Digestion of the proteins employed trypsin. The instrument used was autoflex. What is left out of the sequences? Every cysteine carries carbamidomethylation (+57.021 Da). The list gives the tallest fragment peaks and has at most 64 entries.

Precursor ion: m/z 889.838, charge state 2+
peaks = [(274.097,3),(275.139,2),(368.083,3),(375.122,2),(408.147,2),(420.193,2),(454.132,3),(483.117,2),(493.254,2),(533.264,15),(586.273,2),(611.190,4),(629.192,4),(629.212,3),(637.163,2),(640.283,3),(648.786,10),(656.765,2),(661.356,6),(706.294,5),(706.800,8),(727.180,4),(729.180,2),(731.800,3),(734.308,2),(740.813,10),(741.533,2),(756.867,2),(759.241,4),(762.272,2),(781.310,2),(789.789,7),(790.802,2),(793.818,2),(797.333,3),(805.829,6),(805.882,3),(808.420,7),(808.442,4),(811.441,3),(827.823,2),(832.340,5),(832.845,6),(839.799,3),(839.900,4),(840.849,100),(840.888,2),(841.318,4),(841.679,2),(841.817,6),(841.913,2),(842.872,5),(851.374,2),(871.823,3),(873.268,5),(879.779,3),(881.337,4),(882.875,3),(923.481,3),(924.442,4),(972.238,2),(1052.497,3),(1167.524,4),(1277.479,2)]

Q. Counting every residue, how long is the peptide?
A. The peptide has 14 residues.

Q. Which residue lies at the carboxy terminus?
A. Arginine, written R.

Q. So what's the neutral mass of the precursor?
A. A neutral mass of 1777.661 Da follows from (m/z − 1.00728) × 2.

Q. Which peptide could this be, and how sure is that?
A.
1) AES[Phospho]DEDEDFKEQTR [0.99]

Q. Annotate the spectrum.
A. 840.849 is parent-H3PO4++ | 533.264 is y4 | 740.813 is y12-H3PO4++ | 648.786 is y10++ | 706.800 is y11++ M+1 | 789.789 is y12++ | 661.356 is y5 | 873.268 is b8-H3PO4 | 706.294 is y11++ | 1167.524 is y9 | 727.180 is b6 | 808.442 is y6 | 881.337 is parent-NH3++ | 640.283 is y10-NH3++ | 1052.497 is y8 | 629.212 is b6-H3PO4 | 368.083 is b3 | 1277.479 is b11-H3PO4 | 483.117 is b4

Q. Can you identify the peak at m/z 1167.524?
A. The peak at m/z 1167.524 comes from y9, that is, the last 9 residues (DEDFKEQTR), charge 1+.

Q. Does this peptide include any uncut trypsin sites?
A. Yes; the enzyme missed 1, after K10.

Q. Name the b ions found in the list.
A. b3, b4 and b6.